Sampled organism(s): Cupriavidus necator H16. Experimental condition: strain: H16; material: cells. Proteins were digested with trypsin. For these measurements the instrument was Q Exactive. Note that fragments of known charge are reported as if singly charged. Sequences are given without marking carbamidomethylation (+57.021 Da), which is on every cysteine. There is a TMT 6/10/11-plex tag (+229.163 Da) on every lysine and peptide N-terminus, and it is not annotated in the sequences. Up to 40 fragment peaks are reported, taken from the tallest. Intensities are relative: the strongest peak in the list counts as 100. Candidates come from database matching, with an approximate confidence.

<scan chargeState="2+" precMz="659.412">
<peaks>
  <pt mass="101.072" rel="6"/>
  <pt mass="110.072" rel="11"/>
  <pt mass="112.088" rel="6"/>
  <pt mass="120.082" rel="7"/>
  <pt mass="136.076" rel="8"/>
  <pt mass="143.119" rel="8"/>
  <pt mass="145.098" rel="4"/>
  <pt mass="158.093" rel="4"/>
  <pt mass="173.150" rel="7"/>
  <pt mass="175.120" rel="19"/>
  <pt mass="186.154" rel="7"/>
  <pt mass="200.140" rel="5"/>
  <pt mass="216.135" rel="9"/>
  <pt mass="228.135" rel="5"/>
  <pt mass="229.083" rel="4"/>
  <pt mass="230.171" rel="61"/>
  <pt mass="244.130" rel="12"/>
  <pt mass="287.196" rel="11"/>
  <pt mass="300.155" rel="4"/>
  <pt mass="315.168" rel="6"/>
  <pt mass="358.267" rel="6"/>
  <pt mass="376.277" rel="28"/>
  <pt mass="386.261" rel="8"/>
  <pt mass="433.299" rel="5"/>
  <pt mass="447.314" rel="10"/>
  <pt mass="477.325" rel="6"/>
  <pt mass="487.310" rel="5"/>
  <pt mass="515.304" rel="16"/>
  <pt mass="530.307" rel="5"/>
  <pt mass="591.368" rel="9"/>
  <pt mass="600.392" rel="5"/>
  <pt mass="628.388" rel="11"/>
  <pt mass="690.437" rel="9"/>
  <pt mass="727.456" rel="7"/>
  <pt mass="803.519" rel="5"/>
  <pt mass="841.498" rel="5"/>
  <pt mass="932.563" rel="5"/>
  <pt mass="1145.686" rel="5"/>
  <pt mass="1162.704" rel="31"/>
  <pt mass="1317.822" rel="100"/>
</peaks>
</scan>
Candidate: GVEIVNTK
Match confidence: confident
Share of listed intensity explained: 62% | Cleavages seen: 7 of 7 | Measured neutral mass: 1316.809 Da | Peptide ends: one end was not made by the enzyme | Stretches of unproven order: none
Interpreted peaks:
- cleaved tag, 230.171
- b1, 287.196
- int. VNT, 315.168
- a2, 358.267
- y1, 376.277
- b2, 386.261
- y2, 477.325
- a3, 487.310
- b3, 515.304
- y3, 591.368
- a4, 600.392
- b4, 628.388
- y4, 690.437
- b5, 727.456
- y5, 803.519
- b6, 841.498
- y6, 932.563
- parent, 1317.822